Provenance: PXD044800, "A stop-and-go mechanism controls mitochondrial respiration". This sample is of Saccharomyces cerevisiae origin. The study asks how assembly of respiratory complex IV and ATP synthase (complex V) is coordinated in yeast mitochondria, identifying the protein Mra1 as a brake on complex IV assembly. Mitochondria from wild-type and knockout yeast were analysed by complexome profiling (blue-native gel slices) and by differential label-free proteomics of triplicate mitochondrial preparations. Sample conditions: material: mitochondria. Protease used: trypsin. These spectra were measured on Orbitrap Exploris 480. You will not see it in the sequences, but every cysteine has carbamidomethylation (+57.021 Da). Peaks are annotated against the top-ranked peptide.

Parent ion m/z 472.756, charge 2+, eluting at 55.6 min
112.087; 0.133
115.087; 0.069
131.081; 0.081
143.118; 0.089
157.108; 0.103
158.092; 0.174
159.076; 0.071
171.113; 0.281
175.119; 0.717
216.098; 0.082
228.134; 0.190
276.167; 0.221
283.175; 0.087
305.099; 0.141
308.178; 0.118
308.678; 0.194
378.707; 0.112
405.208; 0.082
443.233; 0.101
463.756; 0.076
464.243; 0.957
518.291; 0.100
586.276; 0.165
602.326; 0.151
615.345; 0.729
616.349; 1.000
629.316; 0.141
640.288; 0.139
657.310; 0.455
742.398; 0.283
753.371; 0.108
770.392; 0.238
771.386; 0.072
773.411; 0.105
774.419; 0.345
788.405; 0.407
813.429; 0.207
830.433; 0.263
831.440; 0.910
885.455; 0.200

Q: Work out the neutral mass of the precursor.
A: 943.497 Da; that is (m/z − 1.00728) times 2.

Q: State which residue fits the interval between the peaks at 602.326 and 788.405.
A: The spacing comes out at 186.079. That corresponds to tryptophan (W), residue mass 186.079.

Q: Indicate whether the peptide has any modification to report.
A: No modifications to list.

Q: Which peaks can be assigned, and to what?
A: y1 = 175.119, y5 = 602.326, y6 = 788.405, b4 = 586.276, b5 = 657.310, b6 = 770.392, y1-H2O = 157.108, y1-NH3 = 158.092, b5-NH3 = 640.288, b6-NH3 = 753.371, a5 = 629.316, a6 = 742.398, precursor-H2O^2 = 463.756, precursor-NH3^2 = 464.243, imm R-NH3 = 112.087

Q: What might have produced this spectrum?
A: {"RWENALR": "very high, 99%"}
Another precursor seems to contribute: LGGTPLETR (2+), giving b2 = 171.113, b3 = 228.134, y2 = 276.167, y3 = 405.208, y4 = 518.291, y5 = 615.345, y7 = 773.411, y8 = 830.433